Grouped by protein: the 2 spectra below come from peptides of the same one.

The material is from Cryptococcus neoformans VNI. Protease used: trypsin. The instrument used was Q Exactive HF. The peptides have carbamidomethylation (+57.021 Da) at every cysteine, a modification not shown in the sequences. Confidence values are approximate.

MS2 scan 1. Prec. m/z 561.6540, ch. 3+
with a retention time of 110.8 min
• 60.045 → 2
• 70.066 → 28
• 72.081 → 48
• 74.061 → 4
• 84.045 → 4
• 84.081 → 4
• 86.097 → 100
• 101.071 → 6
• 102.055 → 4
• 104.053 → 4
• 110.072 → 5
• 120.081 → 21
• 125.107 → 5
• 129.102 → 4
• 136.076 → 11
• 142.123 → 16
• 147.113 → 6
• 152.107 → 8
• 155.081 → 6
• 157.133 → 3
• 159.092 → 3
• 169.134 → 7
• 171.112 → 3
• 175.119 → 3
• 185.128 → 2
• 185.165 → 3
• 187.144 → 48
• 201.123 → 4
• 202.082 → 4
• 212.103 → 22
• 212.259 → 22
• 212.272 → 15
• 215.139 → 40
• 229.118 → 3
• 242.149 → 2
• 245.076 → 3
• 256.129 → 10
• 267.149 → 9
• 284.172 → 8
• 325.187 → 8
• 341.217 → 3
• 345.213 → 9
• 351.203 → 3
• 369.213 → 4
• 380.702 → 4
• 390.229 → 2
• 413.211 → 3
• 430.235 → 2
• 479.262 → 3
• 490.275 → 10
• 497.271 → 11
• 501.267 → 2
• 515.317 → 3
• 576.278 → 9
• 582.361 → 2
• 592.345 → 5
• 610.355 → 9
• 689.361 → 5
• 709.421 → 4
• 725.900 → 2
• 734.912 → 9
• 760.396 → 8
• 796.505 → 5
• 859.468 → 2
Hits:
1) LTPGTLGALVALYEHK (99%)
Fragment matches:
70.066	immonium P
72.081	immonium V
74.061	y(1)²⁺
84.045	immonium E-H2O
84.081	immonium K-NH3
86.097	immonium L/I
102.055	immonium E
110.072	immonium H
129.102	y(1)-H2O
136.076	immonium Y
147.113	y(1)
155.081	int. PG
157.133	int. AL-CO
171.112	int. LG
185.128	int. AL
187.144	a(2)
215.139	b(2)
242.149	int. LGA
256.129	int. TPG
284.172	y(2)
341.217	a(4)
351.203	b(4)-H2O
369.213	b(4)
380.702	y(6)²⁺
413.211	y(3)
430.235	y(7)²⁺
490.275	y(14)³⁺
497.271	int. PGTLGA
576.278	y(4)
689.361	y(5)
725.900	y(14)-H2O²⁺
734.912	y(14)²⁺
760.396	y(6)
859.468	y(7)

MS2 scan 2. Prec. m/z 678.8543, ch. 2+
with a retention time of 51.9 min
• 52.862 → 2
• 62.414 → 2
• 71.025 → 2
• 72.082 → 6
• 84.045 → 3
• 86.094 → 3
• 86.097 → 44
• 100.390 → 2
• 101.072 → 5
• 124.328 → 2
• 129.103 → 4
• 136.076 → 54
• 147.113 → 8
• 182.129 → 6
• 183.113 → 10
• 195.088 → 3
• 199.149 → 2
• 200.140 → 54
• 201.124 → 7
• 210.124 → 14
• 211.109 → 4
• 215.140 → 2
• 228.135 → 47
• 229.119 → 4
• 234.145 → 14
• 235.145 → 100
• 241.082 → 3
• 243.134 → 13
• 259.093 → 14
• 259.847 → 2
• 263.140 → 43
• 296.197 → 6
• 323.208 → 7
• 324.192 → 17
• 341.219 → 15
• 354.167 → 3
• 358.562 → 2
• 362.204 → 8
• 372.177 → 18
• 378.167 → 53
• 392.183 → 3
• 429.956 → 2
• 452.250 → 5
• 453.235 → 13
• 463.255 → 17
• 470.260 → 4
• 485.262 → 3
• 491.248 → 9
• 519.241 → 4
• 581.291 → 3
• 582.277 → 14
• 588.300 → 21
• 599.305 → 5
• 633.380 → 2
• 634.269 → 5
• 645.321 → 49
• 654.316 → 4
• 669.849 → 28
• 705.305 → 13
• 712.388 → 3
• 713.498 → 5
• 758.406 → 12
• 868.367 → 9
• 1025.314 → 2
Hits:
1) QVIEELGPEQSK (99%)
Fragment matches:
72.082	immonium V
84.045	immonium E-H2O
86.097	immonium L/I
101.072	a(1)
129.103	y(1)-H2O
147.113	y(1)
200.140	a(2)
210.124	b(2)-H2O
211.109	b(2)-NH3
215.140	int. IE-CO
228.135	b(2)
234.145	y(2)
241.082	int. EE-H2O
243.134	int. IE
259.093	int. EE
323.208	b(3)-H2O
324.192	b(3)-NH3
341.219	b(3)
354.167	int. IEE-H2O
362.204	y(3)
372.177	int. IEE
452.250	b(4)-H2O
453.235	b(4)-NH3
470.260	b(4)
485.262	int. IEEL
491.248	y(4)
581.291	b(5)-H2O
582.277	b(5)-NH3
588.300	y(5)
599.305	b(5)
645.321	y(6)
669.849	p-H2O²⁺
712.388	b(6)
758.406	y(7)
Apparently also in the isolation window: YVDIYADNEEK [z=2] - b(2) 263.140, b(3) 378.167, y(4) 519.241, y(5) 634.269, b(5) 654.316, y(6) 705.305, y(7) 868.367

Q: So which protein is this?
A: Glucose-6-phosphate isomerase (CNAG_03916, J9VJ43).

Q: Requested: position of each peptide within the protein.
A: QVIEELGPEQSK (449-460), LTPGTLGALVALYEHK (484-499).

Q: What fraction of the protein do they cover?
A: 28 of 556 residues covered (5%).